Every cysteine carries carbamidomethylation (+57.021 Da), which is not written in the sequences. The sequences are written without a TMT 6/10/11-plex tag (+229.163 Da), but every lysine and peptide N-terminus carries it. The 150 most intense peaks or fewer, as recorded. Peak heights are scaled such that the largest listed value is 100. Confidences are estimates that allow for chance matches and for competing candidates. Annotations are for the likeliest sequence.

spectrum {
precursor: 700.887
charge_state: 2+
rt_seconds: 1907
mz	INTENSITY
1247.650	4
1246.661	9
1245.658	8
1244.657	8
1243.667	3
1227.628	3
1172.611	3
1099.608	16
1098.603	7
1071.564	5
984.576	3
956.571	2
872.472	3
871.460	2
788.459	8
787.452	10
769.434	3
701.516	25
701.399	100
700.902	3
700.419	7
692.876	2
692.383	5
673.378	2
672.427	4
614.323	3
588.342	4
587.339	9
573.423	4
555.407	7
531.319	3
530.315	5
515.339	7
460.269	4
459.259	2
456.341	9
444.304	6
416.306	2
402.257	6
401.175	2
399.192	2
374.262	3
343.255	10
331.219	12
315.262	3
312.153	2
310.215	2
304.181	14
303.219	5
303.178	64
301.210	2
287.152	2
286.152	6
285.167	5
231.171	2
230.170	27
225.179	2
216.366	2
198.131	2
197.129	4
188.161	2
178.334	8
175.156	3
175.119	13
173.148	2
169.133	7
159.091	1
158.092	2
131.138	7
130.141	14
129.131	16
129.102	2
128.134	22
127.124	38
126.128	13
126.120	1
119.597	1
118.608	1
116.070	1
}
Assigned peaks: {"126.12": "tag reporter", "126.13": "tag reporter", "127.12": "tag reporter", "128.13": "tag reporter", "129.13": "tag reporter", "130.14": "tag reporter", "131.14": "tag reporter", "158.09": "y1-17", "169.13": "PV-28 internal", "175.12": "y1", "197.13": "PV internal", "230.17": "whole tag", "231.17": "whole tag iso1", "285.17": "y2-18", "286.15": "y2-17", "287.15": "y2-17 iso1", "303.18": "y2", "303.22": "a1", "304.18": "y2 iso1", "312.15": "PVD internal", "331.22": "b1", "374.26": "a2", "401.18": "y3-17", "402.26": "b2", "530.32": "b3", "531.32": "b3 iso1", "587.34": "b4", "588.34": "b4 iso1", "614.32": "y5", "692.38": "parent-17^2", "769.43": "b6-18", "787.45": "b6", "788.46": "b6 iso1", "871.46": "y8", "1098.60": "b9"}
Possible peptides:
1) TAQGLSPVDQR (high)
Modified residues: only the fixed ones
Calculated mass: 1399.7622 Da
Explained intensity: 54%
From protein: E3 ubiquitin-protein ligase TRIM33 (TRIM33, Q9UPN9)
Position in protein: 954-964
Protein's organism: Homo sapiens
Measured neutral mass: 1399.759 Da
Order not shown by the fragments: L5-S6, P7-D9

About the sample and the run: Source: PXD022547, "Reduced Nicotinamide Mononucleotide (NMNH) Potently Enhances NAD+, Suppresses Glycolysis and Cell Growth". Source organism: Homo sapiens. Experimental condition: material: cultured cells. Enzyme used for proteolysis: trypsin. The peptide ions were fragmented by HCD; the mass spectrometer was Orbitrap Fusion Lumos.